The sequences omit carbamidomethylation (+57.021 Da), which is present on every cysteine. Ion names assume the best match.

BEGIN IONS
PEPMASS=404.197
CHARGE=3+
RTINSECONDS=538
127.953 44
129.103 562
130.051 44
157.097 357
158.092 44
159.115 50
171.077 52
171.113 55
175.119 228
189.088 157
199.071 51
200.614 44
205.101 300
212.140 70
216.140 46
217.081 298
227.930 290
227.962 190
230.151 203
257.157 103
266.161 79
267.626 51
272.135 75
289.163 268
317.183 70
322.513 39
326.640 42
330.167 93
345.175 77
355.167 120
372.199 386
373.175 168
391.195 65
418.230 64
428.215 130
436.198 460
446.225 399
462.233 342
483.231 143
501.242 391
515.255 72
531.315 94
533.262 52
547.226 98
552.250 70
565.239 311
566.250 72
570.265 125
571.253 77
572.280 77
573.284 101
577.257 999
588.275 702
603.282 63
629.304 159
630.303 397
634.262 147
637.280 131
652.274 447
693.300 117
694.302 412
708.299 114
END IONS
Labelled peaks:
158.09 → y1-NH3
175.12 → y1
212.14 → b2-H2O
230.15 → b2
272.14 → y2-NH3
289.16 → y2
317.18 → b3
326.64 → y5(2+)
330.17 → internal-SEI
345.18 → internal-KSE
372.20 → y3-CH4SO
418.23 → a4
428.22 → b4-H2O
436.20 → y3
446.23 → b4
501.24 → y4-CH4SO
547.23 → y4-H2O
565.24 → y4
588.28 → y5-CH4SO
634.26 → y5-H2O
652.27 → y5
Best candidate: TKSEISEM[Oxidation]NR (99%)
PTMs: oxidation on M8
Elemental formula: C47H83N15O20S
Theoretical neutral mass: 1209.5660 Da
Protein match: Keratin, type II cytoskeletal 8 (Krt8, G5BJ39)
Residues: 305-314
Measured neutral mass: 1209.569 Da
Residues the ladder does not order: T1-K2
Looks chimeric with: TMDASER/2 at m/z 405.18, with y3 391.20, y4 462.23, y5 577.26, y6 708.30

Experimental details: The study covers Mus musculus and Heterocephalus glaber. Conditions of this sample: extract: in-gel tryptic digest. Proteins were cut into peptides with trypsin. MS instrument: Orbitrap Exploris 480 | fragmentation: HCD.